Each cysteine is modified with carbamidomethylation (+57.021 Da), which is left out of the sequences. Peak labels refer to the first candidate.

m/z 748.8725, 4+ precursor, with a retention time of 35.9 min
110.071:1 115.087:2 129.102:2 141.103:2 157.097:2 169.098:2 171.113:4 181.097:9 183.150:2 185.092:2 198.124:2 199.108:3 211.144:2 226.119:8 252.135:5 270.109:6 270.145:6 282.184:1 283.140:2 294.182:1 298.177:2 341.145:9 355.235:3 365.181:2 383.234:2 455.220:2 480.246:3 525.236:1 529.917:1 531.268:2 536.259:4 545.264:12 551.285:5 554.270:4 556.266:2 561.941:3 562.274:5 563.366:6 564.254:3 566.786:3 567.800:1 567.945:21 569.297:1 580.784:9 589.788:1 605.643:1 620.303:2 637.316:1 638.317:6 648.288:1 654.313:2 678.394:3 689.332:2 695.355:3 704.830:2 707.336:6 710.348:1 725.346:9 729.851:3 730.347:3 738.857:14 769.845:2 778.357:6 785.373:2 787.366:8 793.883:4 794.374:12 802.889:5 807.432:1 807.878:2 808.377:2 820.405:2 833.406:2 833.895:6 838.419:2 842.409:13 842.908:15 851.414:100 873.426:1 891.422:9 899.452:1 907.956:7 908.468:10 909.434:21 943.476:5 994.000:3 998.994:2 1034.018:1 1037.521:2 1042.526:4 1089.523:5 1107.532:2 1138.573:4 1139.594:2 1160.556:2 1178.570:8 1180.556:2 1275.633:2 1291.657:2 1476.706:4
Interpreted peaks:
| m/z | ion |
|---|---|
| 110.071 | Imm-H |
| 129.102 | y1-H2O |
| 141.103 | a2 |
| 157.097 | int. SP-CO |
| 169.098 | b2 |
| 171.113 | int. PT-CO |
| 181.097 | int. PT-H2O |
| 183.150 | int. PL-CO |
| 185.092 | int. SP |
| 198.124 | a3 |
| 199.108 | int. PT |
| 211.144 | int. PL |
| 226.119 | b3 |
| 252.135 | int. PTA-H2O |
| 270.109 | int. PGD |
| 270.145 | int. PTA |
| 282.184 | y4^2 |
| 283.140 | int. PQG |
| 294.182 | y2 |
| 298.177 | int. PLS |
| 341.145 | b4 |
| 480.246 | int. PGDPL |
| 551.285 | b6 |
| 563.366 | y4 |
| 564.254 | int. PQGGSH |
| 567.945 | y15^3 |
| 569.297 | int. PLSSPS |
| 605.643 | y16^3 |
| 620.303 | b7-H2O |
| 638.317 | b7 |
| 678.394 | y5 |
| 695.355 | y19^3 |
| 707.336 | b8-H2O |
| 710.348 | y12^2 |
| 725.346 | b8 |
| 729.851 | y13-H2O^2 |
| 730.347 | y13-NH3^2 |
| 738.857 | y13^2 |
| 793.883 | y14-H2O^2 |
| 794.374 | y14-NH3^2 |
| 802.889 | y14^2 |
| 807.432 | y6 |
| 842.409 | y15-H2O^2 |
| 842.908 | y15-NH3^2 |
| 851.414 | y15^2 |
| 891.422 | b10-H2O |
| 907.956 | y16^2 |
| 909.434 | b10 |
| 943.476 | y17^2 |
| 994.000 | y18^2 |
| 1034.018 | y19-NH3^2 |
| 1037.521 | y8 |
| 1042.526 | y19^2 |
| 1089.523 | b12-H2O |
| 1107.532 | b12 |
| 1138.573 | y9 |
| 1160.556 | b13-H2O |
| 1178.570 | b13 |
| 1275.633 | y10 |
| 1291.657 | b14 |
| 1476.706 | y13 |
Peptide call: APGDPLSSPSPTALPQGGSHTETEDRLFK [probable]
Calculated mass: 2991.4574 Da; Precursor error: +1.2 ppm; Precursor neutral mass: 2991.461 Da; Residues the ladder does not order: A1-P2, P5-L6, P9-S10, G18-S19, E22-T23, R26-L27, F28-K29

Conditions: Recorded for this sample: run type: standard. MS/MS fragmentation: HCD. The peptides are synthetic standards.